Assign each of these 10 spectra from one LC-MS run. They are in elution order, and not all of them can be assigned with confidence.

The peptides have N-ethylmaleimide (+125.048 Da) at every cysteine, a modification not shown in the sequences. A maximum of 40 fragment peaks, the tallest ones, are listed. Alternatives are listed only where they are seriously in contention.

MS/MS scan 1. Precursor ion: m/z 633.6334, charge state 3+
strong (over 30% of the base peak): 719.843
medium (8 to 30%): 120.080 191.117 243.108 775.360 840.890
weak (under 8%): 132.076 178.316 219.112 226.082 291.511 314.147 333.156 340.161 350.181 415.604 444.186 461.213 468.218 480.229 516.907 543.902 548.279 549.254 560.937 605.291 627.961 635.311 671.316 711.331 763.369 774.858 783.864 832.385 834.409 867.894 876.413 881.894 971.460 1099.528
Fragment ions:
mz,ion
548.279,y(5)
635.311,y(6) +S
763.369,y(7) +Q
834.409,y(8) +A
971.460,y(9) +H
1099.528,y(10) +Q
671.316,y(12)(2+) +NQ
719.843,y(13)(2+) +P
840.890,y(15)(2+) +NQ
876.413,y(16)(2+) +A
219.112,b(2) +FA
333.156,b(3) +N
461.213,b(4) +Q
783.864,b(14)(2+)
605.291,y(11)-H2O(2+)
711.331,y(13)-NH3(2+)
775.360,y(14)-NH3(2+)
832.385,y(15)-NH3(2+)
867.894,y(16)-NH3(2+)
444.186,b(4)-NH3
774.858,b(14)-H2O(2+)
191.117,a(2)
627.961,precursor-NH3(3+)
243.108,internal NQ
314.147,internal ANQ
340.161,internal NQP
468.218,internal QPNQ
120.080,imm. F
Candidate peptides: {"FANQPNQQHAQSSQASR": 0.99}
PTMs: none
Cleavage: one end was not made by the enzyme

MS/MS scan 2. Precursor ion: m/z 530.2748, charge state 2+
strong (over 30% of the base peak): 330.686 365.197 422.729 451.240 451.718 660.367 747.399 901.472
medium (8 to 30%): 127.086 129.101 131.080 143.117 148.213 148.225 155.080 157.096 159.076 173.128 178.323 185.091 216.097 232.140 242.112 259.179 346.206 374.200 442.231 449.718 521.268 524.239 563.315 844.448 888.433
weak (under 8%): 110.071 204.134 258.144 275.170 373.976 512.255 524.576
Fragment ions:
mz,ion
563.315,y(5)
660.367,y(6) +P
330.686,y(6)(2+)
747.399,y(7) +S
374.200,y(7)(2+)
844.448,y(8) +P
422.729,y(8)(2+)
901.472,y(9) +G
451.240,y(9)(2+)
159.076,b(2) +SA
216.097,b(3) +G
365.197,y(7)-H2O(2+)
442.231,y(9)-H2O(2+)
131.080,a(2)
521.268,precursor-H2O(2+)
127.086,internal GP-CO
155.080,internal GP
157.096,internal PS-CO
185.091,internal PS
242.112,internal GPS
Candidate peptides: {"SAGPSPTSLSR": 0.99}
PTMs: none
Cleavage: one end was not made by the enzyme

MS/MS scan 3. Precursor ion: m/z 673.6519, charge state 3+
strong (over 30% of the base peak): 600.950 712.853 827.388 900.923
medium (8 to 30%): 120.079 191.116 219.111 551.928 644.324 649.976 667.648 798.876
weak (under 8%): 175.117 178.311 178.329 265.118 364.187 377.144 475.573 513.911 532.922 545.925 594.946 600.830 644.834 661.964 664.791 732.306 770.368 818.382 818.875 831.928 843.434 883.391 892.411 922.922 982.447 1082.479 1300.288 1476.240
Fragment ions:
mz,ion
175.117,y(1) +R
843.434,y(8)
644.324,y(12)(2+)
712.853,y(13)(2+) +H
770.368,y(14)(2+) +D
798.876,y(15)(2+) +G
827.388,y(16)(2+) +G
551.928,y(16)(3+)
900.923,y(17)(2+) +F
600.950,y(17)(3+)
649.976,y(18)(3+) +F
219.111,b(2) +AF
732.306,b(7)
922.922,b(18)(2+)
818.382,y(16)-H2O(2+)
818.875,y(16)-NH3(2+)
892.411,y(17)-NH3(2+)
191.116,a(2)
667.648,precursor-H2O(3+)
377.144,internal FGGD
120.079,imm. F
Candidate peptides: {"AFFGGDHSSNRPQSTSPAR": 0.90}
PTMs: none
Cleavage: one end was not made by the enzyme

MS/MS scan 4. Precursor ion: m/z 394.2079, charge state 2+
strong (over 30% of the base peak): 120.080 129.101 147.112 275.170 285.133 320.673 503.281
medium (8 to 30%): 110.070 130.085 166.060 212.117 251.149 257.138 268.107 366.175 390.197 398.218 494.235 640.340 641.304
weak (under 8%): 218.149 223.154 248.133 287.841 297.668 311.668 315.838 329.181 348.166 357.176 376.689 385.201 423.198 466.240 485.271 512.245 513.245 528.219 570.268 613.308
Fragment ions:
mz,ion
147.112,y(1) +K
218.149,y(2) +A
275.170,y(3) +G
390.197,y(4) +D
503.281,y(5) +L
640.340,y(6) +H
320.673,y(6)(2+)
285.133,b(2) +FH
398.218,b(3) +L
513.245,b(4) +D
570.268,b(5) +G
641.304,b(6) +A
129.101,y(1)-H2O
130.085,y(1)-NH3
485.271,y(5)-H2O
311.668,y(6)-H2O(2+)
257.138,a(2)
613.308,a(6)
385.201,precursor-H2O(2+)
223.154,internal HL-CO
251.149,internal HL
357.176,internal LDGA
366.175,internal HLD
423.198,internal HLDG
110.070,imm. H
120.080,imm. F
Candidate peptides: {"FHLDGAK": 0.99}
PTMs: none
Cleavage: one end was not made by the enzyme

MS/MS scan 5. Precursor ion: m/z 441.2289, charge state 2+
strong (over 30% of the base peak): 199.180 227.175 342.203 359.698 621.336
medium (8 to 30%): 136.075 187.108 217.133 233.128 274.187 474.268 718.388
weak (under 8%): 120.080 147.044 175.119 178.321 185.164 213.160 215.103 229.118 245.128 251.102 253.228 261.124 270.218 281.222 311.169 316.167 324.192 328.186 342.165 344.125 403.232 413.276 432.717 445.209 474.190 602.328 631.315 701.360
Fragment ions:
mz,ion
175.119,y(1) +R
274.187,y(2) +V
403.232,y(3) +E
474.268,y(4) +A
621.336,y(5) +F
311.169,y(5)(2+)
718.388,y(6) +P
359.698,y(6)(2+)
261.124,b(2) +YP
701.360,y(6)-NH3
233.128,a(2)
432.717,precursor-NH3(2+)
217.133,internal PF-CO
229.118,internal EV
245.128,internal PF
316.167,internal PFA
445.209,internal PFAE
120.080,imm. F
136.075,imm. Y
Candidate peptides: {"YPFAEVR": 0.99}
PTMs: none
Cleavage: one end was not made by the enzyme

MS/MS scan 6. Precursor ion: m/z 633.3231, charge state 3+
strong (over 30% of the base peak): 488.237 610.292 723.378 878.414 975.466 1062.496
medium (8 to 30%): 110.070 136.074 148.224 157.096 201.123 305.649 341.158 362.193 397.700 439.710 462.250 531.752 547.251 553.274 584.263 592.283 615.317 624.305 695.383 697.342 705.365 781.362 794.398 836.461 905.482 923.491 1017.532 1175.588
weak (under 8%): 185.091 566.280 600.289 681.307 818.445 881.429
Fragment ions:
mz,ion
547.251,y(4)
781.362,y(6) +PH
878.414,y(7) +P
439.710,y(7)(2+)
975.466,y(8) +P
488.237,y(8)(2+)
1062.496,y(9) +S
531.752,y(9)(2+)
1175.588,y(10) +I
553.274,b(6)
610.292,b(7) +G
305.649,b(7)(2+)
723.378,b(8) +L
362.193,b(8)(2+)
836.461,b(9) +I
923.491,b(10) +S
462.250,b(10)(2+)
592.283,b(7)-H2O
705.365,b(8)-H2O
818.445,b(9)-H2O
905.482,b(10)-H2O
695.383,a(8)
157.096,internal GV
185.091,internal SP
201.123,internal IS
566.280,internal PPPHH
600.289,internal PHHDI
681.307,internal PPPHHD
697.342,internal PPHHDI
110.070,imm. H
136.074,imm. Y
Candidate peptides: {"HSTAGVGLISPPPHHDIY": 0.90}
PTMs: none
Cleavage: one end was not made by the enzyme

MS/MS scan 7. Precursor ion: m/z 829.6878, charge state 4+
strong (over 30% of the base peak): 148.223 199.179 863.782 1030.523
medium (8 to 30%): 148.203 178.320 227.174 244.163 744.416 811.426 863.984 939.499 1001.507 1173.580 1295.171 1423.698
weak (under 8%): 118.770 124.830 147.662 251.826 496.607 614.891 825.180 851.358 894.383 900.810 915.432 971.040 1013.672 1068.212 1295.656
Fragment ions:
mz,ion
244.163,y(2) +PK
744.416,y(15)(2+)
496.607,y(15)(3+)
863.984,y(18)(2+) +PAA
971.040,y(20)(2+) +VD
1295.171,y(26)(2+)
863.782,y(26)(3+)
939.499,y(28)(3+) +VQ
1001.507,y(30)(3+) +GE
1030.523,y(31)(3+) +S
1068.212,y(32)(3+) +I
227.174,b(2) +LI
1295.656,b(25)(2+)
199.179,a(2)
825.180,precursor-H2O(4+)
Candidate peptides: {"LISGEVQPEDHGLVDPAAPQSVRPPTGPGGIPK": 0.90}
PTMs: none
Cleavage: one end was not made by the enzyme

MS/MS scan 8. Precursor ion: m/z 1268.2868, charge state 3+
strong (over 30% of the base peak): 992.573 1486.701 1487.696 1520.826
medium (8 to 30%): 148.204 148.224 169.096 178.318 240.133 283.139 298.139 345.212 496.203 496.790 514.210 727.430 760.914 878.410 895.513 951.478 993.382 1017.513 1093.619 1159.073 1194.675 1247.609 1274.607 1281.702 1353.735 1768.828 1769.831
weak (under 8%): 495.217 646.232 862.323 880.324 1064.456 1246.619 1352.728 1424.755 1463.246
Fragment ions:
mz,ion
345.212,y(3) +PTK
727.430,y(7)
895.513,y(9) +PA
992.573,y(10) +P
496.790,y(10)(2+)
1093.619,y(11) +T
1194.675,y(12) +T
1281.702,y(13) +S
1352.728,y(14) +A
1520.826,y(16) +PA
760.914,y(16)(2+)
1017.513,y(21)(2+)
1159.073,y(24)(2+) +PN[Deamidated]A
878.410,b(7)
1274.607,b(11)
1486.701,b(13) +PD
1769.831,b(16) +PN[Deamidated]A
1246.619,a(11)
169.096,internal AP
240.133,internal APA
298.139,internal PAE
496.203,internal PDPN[Deamidated]A
514.210,internal PAESE
1353.735,y(14) M+1
1487.696,b(13) M+1
Candidate peptides: {"AYSVDWRPEGLPDPN[Deamidated]APAESEPAASTTPPAPLATPTK": 0.80, "AYSVDWRPEGLPDPNAPAESEPAASTTPPAPLATPTK with an M+1 precursor": 0.05, "anything else": 0.15}
The 1 Da shift has two readings: isotope or deamidation.

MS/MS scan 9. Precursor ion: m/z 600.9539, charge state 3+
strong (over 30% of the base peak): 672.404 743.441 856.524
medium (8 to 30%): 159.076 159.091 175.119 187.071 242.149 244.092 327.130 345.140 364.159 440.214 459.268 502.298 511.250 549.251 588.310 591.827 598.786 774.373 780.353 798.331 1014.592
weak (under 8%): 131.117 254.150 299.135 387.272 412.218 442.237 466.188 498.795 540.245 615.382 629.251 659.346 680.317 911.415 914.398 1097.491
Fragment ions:
mz,ion
175.119,y(1) +R
459.268,y(4) +NGL
588.310,y(5) +E
659.346,y(6) +A
798.331,y(7) +D[Cation:Al]
911.415,y(8) +I
1097.491,y(9) +W
549.251,y(9)(2+)
598.786,y(10)(2+) +V
680.317,y(11)(2+) +Y
780.353,y(13)(2+) +AE
242.149,b(2) +IQ
540.245,y(9)-H2O(2+)
159.091,imm. W
Candidate peptides: {"IQAEYVWIDAENGLR with an aluminium ion in place of three protons (+23.958 Da); the site is not settled": 0.90}

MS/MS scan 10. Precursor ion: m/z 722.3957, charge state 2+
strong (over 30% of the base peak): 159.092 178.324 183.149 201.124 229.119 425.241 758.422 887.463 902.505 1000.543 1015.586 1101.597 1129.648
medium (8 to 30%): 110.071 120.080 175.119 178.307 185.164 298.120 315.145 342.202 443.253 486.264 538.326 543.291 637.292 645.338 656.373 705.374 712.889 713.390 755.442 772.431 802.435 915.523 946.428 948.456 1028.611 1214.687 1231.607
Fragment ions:
mz,ion
175.119,y(1) +R
645.338,y(5)
758.422,y(6) +L
887.463,y(7) +E
1000.543,y(8) +I
1101.597,y(9) +T
1214.687,y(10) +L
229.119,b(2) +DL
342.202,b(3) +L
443.253,b(4) +T
425.241,b(4)-H2O
538.326,b(5)-H2O
201.124,a(2)
712.889,precursor-H2O(2+)
713.390,precursor-NH3(2+)
Candidate peptides: {"DLLTIELNENLR with an M+1 precursor": 0.99}
PTMs: none

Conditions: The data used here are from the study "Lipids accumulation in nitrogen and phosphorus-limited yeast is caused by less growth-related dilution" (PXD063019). Species listed for the study: Yarrowia lipolytica and Rhodotorula toruloides. Recorded for this sample: strain: IFO0880; material: cells; method: label-free data-dependent acquisition, Orbitrap Fusion Lumos. The enzyme used for digestion was trypsin. Fragmentation used: HCD.